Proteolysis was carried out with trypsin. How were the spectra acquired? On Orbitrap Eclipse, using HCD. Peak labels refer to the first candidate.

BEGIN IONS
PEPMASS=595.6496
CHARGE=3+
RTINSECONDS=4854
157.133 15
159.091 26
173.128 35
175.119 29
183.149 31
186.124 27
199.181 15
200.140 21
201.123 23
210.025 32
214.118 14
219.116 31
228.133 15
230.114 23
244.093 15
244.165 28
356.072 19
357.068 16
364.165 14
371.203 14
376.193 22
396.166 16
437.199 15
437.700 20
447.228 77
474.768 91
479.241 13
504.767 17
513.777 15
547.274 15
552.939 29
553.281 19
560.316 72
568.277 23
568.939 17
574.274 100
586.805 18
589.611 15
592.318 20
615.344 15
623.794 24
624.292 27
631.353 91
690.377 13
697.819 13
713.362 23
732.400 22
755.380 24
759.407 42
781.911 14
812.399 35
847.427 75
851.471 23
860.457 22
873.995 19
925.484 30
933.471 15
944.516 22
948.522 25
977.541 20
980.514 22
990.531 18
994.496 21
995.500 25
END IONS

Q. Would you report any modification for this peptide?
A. No modification to report.

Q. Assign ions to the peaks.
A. 175.119 y1; 376.193 y3; 447.228 y4; 560.316 y5; 631.353 y6; 759.407 y7; 860.457 y8; 228.133 b2; 479.241 b4; 592.318 b5; 755.380 b6; 812.399 b7; 925.484 b8; 513.777 b9++; 371.203 y7-H2O++; 504.767 b9-H2O++; 200.140 a2

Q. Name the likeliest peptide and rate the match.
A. NLHNLYGLTQAIASNR
Reliability: 0.99

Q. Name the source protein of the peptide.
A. Lysosomal alpha-glucosidase (A0A8C2QK49), residues 566 to 581 (not unique: other genes encoding it, 1).

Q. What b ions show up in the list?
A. b2, b4, b5, b6, b7, b8 and b9.